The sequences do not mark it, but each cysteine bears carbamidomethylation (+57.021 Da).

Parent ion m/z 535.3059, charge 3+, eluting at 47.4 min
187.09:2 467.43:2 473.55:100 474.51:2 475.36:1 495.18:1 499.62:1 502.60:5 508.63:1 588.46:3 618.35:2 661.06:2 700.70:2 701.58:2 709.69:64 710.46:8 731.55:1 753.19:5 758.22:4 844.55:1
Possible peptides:
1) VSPSQKEFLLNTLK (prob. 99%)
Modified residues: none
Elemental formula: C73H122N18O22
Calculated monoisotopic mass: 1602.8981 Da
Backbone bonds with an ion: 4 of 13
Protein: Endoplasmic reticulum transmembrane helix translocase (SPF1, P39986)
Protein positions: 792-805
Measured neutral mass: 1602.896 Da
Assignments: b2 = 187.09, y12^3 = 473.55, y13^3 = 502.60, y5 = 588.46, y11^2 = 661.06, y12-18^2 = 700.70, y12^2 = 709.69, y13^2 = 753.19

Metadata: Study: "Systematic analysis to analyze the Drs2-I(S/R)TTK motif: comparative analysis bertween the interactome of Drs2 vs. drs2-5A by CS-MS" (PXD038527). The sample under study is from Saccharomyces cerevisiae. Sample details: material: cells; treatment: DSSO crosslinking 2.5 mM; extract: GFP-Trap pull-down. The digestion used trypsin. Note that the data were acquired on LTQ Orbitrap Velos with CID fragmentation. Low-resolution MS/MS; allow 0.5 m/z on fragment masses.